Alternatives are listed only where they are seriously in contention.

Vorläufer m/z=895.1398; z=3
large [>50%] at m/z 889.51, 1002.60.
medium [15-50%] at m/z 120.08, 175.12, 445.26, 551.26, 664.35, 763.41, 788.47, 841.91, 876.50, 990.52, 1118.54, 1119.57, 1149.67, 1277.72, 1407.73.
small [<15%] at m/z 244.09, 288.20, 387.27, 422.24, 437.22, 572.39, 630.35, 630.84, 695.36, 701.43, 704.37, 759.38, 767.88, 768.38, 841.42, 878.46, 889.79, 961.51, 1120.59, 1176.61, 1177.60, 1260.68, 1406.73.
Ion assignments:
mz,ion
120.08,Imm-F
175.12,y1
244.09,int. NE
288.20,y2
387.27,y3
437.22,b4
445.26,y7^2
551.26,b5
572.39,y4
630.84,y10-NH3^2
664.35,b6
695.36,y11-NH3^2
701.43,y5
759.38,b14-NH3^2
763.41,b7
767.88,b14^2
768.38,b14^2+i
788.47,y6
841.42,b15^2
876.50,b8
889.51,y7
1002.60,y8
1119.57,b10
1149.67,y9
1176.61,b11
1177.60,b11+i
1260.68,y10-NH3
1277.72,y10
Interpretation: LGEHNIVINEGTEQFITSEK[Carbamidomethyl]VIR, 85%; LGEHNIVINEGTEQFITSE[Carbamidomethyl]KVIR, 5%
The fragments leave the site open.
Share of listed intensity explained: 80% | Bonds covered: 17 of 22 | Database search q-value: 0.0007 | Observed mass: 2682.398 Da | Order taken from the database: L1-H4, N9-E10, T12-E13

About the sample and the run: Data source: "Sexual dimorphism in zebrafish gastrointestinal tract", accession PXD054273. Biological source: Danio rerio. Conditions of this sample: material: gastrointestinal tract. The protease here was trypsin. Instrument: Q Exactive HF; fragmentation: HCD.